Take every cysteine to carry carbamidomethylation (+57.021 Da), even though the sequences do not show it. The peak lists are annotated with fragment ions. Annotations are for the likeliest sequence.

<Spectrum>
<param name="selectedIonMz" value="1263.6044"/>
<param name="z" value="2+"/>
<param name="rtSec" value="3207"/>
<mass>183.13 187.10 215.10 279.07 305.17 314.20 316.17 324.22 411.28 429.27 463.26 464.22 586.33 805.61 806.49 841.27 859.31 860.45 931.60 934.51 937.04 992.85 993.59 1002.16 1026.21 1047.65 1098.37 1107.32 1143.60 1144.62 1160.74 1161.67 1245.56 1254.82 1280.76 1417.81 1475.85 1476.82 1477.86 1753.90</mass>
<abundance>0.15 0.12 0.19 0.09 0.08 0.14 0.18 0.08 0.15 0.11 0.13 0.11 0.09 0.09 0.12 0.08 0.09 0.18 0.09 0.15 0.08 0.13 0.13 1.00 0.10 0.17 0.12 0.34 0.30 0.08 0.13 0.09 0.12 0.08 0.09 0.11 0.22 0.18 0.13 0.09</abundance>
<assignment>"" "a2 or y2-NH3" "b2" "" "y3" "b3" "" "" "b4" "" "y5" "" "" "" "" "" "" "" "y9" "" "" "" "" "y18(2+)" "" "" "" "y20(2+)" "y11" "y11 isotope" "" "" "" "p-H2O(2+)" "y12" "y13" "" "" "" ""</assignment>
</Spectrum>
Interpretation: DVVPLPPFEDHHPDFSYASATGK (99%)
Modified residues: none | Precursor mass error: +3.1 ppm | Explained intensity: 48% | Bond coverage: 10 of 22 | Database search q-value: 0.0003

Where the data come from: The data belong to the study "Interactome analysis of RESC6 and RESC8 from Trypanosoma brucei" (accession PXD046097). The sample analysed here came from Trypanosoma brucei. Recorded for this sample: strain: procyclic form 29-13; material: mitochondrial extract; extract: streptavidin pulldown of biotinylated proteins; genotype: RESC8-TurboID, RESC14 RNAi. Cleavage enzyme: trypsin. Setup: Orbitrap Fusion Lumos, HCD. Fragment masses are of low resolution, good to about 0.5 m/z.